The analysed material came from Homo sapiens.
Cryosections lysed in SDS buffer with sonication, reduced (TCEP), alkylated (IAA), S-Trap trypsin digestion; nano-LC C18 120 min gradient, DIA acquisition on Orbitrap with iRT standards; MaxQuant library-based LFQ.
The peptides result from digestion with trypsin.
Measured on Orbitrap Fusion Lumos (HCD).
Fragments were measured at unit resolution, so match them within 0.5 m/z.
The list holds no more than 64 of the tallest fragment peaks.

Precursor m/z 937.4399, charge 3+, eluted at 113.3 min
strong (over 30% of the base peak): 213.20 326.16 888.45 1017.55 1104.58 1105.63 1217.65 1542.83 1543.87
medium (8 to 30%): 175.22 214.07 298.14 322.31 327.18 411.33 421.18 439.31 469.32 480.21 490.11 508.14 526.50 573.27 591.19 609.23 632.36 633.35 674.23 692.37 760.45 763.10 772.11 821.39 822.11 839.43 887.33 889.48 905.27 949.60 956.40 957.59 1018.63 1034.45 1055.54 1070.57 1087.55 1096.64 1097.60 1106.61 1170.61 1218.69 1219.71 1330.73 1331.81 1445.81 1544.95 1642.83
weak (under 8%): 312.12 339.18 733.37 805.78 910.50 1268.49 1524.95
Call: VNPDC[+47.9847]GSTTFVVPDLLSEQQYFFR [moderate]
Measured neutral mass: 2809.298 Da
Marked peaks:
175.22,y1+
322.31,y2+
469.32,y3+
632.36,y4+
633.35,y4+ iso1
760.45,y5+
763.10,y12-H2O++
772.11,y12++
821.39,y13++
888.45,y6+
889.48,y6+ iso1
1017.55,y7+
1018.63,y7+ iso1
1070.57,b10+
1087.55,y8-NH3+
1104.58,y8+
1105.63,y8+ iso1
1217.65,y9+
1218.69,y9+ iso1
1268.49,b12+
1330.73,y10+
1331.81,y10+ iso1
1445.81,y11+
1524.95,y12-H2O+
1542.83,y12+
1543.87,y12+ iso1